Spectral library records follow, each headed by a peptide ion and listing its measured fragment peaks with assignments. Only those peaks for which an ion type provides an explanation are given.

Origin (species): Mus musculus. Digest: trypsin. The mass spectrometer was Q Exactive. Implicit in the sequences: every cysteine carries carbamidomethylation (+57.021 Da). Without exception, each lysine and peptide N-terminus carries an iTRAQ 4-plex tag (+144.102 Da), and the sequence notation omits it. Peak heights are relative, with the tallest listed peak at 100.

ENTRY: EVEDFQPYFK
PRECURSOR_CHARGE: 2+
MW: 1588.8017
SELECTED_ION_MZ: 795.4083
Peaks
101.071 4 [imm(Q)] | 120.081 13 [imm(F)] | 136.076 14 [imm(Y)] | 145.109 26 [tag ion] |
233.128 10 [int. PY-CO] | 245.076 3 [int. ED] | 246.157 29 [a1] | 261.123 8 [int. PY] |
273.205 6 [y1-H2O] | 274.152 61 [b1] | 276.134 5 [int. FQ] | 291.215 67 [y1] |
344.145 3 [int. VED] | 345.226 8 [a2] | 373.220 26 [b2] | 438.283 64 [y2] |
474.269 6 [a3] | 502.263 26 [b3] | 599.283 9 [b4-H2O] | 601.347 18 [y3] |
617.290 86 [b4] | 698.400 100 [y4] | 736.366 9 [a5] | 764.358 21 [b5] |
809.435 18 [y5-NH3] | 892.415 18 [b6] | 973.526 7 [y6] | 1088.556 5 [y7] |
1217.598 4 [y8] | 1316.664 4 [y9]
Posterior probability: 99%

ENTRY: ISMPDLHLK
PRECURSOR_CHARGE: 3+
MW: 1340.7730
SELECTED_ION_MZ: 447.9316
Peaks
104.053 5 [imm(M)] | 110.071 83 [imm(H)] | 145.108 29 [tag ion] | 213.087 7 [int. PD] |
223.155 11 [int. LH-CO] | 230.198 6 [a1] | 251.150 15 [int. LH] | 258.193 8 [b1] |
271.183 24 [y3^2] | 291.215 100 [y1] | 345.225 12 [b2] | 404.299 60 [y2] |
433.765 5 [y6^2] | 458.254 7 [b3-H2O] | 476.266 19 [b3] | 541.358 9 [y3] |
688.346 22 [b5]
Posterior probability: 99%

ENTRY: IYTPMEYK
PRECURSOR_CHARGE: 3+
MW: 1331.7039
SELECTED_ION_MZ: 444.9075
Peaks
102.055 14 [imm(E)] | 136.076 32 [imm(Y)] | 145.108 51 [tag ion] | 230.198 12 [a1] |
258.193 26 [b1] | 291.215 100 [y1] | 421.257 23 [b2] | 454.278 77 [y2] |
494.310 9 [a3] | 504.294 87 [b3-H2O] | 522.305 62 [b3] | 565.310 38 [y3-H2O] |
583.322 27 [y3] | 714.361 9 [y4]
Posterior probability: 99%

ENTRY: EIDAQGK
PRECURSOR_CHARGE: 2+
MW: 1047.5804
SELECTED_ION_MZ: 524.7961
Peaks
145.108 78 [tag ion] | 246.157 19 [a1] | 274.152 33 [b1] | 291.215 100 [y1] |
348.236 37 [y2] | 372.151 10 [int. DAQG] | 387.237 7 [b2] | 459.268 18 [y3-NH3] |
476.296 10 [y3] | 502.264 32 [b3] | 515.792 11 [precursor-H2O^2] | 516.288 12 [precursor-NH3^2] |
547.332 36 [y4] | 573.301 10 [b4] | 701.357 5 [b5] | 741.353 13 [b6-NH3] |
758.379 9 [b6] | 775.446 18 [y6]
Posterior probability: 99%